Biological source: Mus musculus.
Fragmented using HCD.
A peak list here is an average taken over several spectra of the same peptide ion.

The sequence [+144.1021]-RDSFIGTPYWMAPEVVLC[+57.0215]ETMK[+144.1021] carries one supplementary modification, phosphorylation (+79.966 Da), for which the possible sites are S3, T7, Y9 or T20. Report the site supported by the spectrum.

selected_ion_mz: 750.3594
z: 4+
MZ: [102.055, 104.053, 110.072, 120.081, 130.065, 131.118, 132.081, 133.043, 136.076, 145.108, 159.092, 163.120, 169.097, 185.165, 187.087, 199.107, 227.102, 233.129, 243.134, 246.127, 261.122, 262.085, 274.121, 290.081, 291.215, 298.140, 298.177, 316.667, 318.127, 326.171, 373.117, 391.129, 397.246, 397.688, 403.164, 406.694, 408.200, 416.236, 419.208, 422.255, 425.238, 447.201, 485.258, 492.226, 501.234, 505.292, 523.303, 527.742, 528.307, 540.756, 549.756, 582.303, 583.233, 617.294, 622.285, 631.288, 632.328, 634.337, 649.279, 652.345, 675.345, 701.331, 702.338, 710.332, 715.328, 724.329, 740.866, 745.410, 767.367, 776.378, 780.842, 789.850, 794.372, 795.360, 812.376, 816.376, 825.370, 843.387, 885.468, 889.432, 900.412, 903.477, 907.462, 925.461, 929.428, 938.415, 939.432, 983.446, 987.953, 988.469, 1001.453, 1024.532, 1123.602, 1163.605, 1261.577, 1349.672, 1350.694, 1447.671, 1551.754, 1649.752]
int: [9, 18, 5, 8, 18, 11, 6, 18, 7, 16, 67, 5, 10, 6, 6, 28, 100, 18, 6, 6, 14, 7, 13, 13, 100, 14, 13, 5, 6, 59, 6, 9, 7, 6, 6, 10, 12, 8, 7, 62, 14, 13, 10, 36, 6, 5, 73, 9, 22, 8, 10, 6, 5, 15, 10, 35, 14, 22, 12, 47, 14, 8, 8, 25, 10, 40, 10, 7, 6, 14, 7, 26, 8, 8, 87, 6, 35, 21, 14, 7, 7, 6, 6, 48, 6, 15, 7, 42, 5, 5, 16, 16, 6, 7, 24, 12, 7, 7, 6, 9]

Fits S3, not T7: b3 at 583.233, b5 at 843.387 and b6 at 900.412. Evidence: b8^2 at 549.756, b5 at 843.387 and b7 at 1001.453. Fits S3. Does not fit Y9. The modification must be on S3, not on T20, to fit y3 at 523.303, y5 at 812.376 and y6 at 925.461. Answer: S3 ([+144.1021]-RDS[+79.9663]FIGTPYWMAPEVVLC[+57.0215]ETMK[+144.1021]).

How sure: near certain
Matched peaks:
102.055,immonium E
104.053,immonium M
120.081,immonium F
133.043,immonium C(cam)
136.076,immonium Y
145.108,cleaved tag
159.092,immonium W
169.097,AP internal
199.107,TP internal
227.102,PE internal
233.129,PY-CO internal
243.134,b3-H3PO4^2
246.127,LC[+57.0215]-CO internal
261.122,PY internal
262.085,C[+57.0215]E-CO internal
274.121,LC[+57.0215] internal
290.081,C[+57.0215]E internal
291.215,y1
298.140,APE internal
316.667,b4-H3PO4^2
318.127,WM internal
326.171,PEV internal
373.117,C[+57.0215]ET-H2O internal
391.129,C[+57.0215]ET internal
397.688,y5-H2O^2
403.164,LC[+57.0215]E internal
406.694,y5^2
416.236,b2
422.255,y2
425.238,PEVV internal
447.201,PYW internal
485.258,b3-H3PO4
492.226,b7-H2O^2
501.234,b7^2
505.292,y3-H2O
523.303,y3
540.756,b8-H2O^2
549.756,b8^2
582.303,b9-H3PO4^2
583.233,b3
622.285,b9-H2O^2
631.288,b9^2
632.328,b4-H3PO4
634.337,y4-H2O
649.279,PYWMA internal
652.345,y4
675.345,y10^2
715.328,b10-H2O^2
724.329,b10^2
740.866,b11-H3PO4^2
745.410,b5-H3PO4
776.378,y12^2
780.842,b11-H2O^2
789.850,b11^2
794.372,y5-H2O
795.360,y5-NH3
812.376,y5
816.376,b12-H2O^2
825.370,b12^2
843.387,b5
889.432,b14-H3PO4^2
900.412,b6
903.477,b7-H3PO4
907.462,y6-H2O
925.461,y6
929.428,b14-H2O^2
938.415,b14^2
983.446,b7-H2O
987.953,b15^2
988.469,b15^2+i
1001.453,b7
1024.532,y7
1123.602,y8
1163.605,b9-H3PO4
1261.577,b9
1349.672,y10
1350.694,y10+i
1447.671,b10
1551.754,y12
1649.752,b12